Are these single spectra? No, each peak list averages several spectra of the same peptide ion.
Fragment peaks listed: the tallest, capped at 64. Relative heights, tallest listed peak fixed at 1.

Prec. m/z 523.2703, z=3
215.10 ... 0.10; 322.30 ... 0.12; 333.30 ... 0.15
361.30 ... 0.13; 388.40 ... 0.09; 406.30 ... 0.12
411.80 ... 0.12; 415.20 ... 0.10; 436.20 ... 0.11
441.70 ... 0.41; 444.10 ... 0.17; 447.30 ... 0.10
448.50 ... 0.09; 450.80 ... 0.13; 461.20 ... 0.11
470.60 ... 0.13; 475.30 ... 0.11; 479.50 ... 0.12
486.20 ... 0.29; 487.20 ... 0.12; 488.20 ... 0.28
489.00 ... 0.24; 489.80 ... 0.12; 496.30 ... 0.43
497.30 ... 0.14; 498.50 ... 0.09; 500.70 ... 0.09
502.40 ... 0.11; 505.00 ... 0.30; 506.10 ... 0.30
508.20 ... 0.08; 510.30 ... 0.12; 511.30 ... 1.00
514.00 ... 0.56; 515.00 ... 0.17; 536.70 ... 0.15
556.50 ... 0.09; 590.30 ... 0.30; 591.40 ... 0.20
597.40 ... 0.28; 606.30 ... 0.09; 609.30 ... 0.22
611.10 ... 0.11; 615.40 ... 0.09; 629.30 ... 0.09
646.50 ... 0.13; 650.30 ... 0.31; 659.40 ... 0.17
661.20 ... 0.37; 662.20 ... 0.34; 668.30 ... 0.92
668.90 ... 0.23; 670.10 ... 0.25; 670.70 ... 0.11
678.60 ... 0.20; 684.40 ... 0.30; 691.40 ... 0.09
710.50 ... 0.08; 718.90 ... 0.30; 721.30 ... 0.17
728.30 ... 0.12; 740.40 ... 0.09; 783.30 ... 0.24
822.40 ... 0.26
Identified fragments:
333.30	y3 +SAR
496.30	y4 +Y
597.40	y5 +T
668.30	y6 +A
470.60	y9++ +VTA
215.10	b2 +IT
629.30	b6
450.80	b9++ +VTA
441.70	b9-H2O++
728.30	b7 or y14++
497.30	y4 M+1
Peptide: ITDDALVTAATYSAR [99%]
Formula: C67H110N18O25
Intensity explained: 22%
Species: Schizosaccharomyces pombe
Order not fixed by the main ion series: I1-T2, D3-L6, V7-A9, S13-R15

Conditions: Sample: Schizosaccharomyces pombe. Precursor fragmentation: CID. Low-resolution MS/MS; allow 0.5 m/z on fragment masses.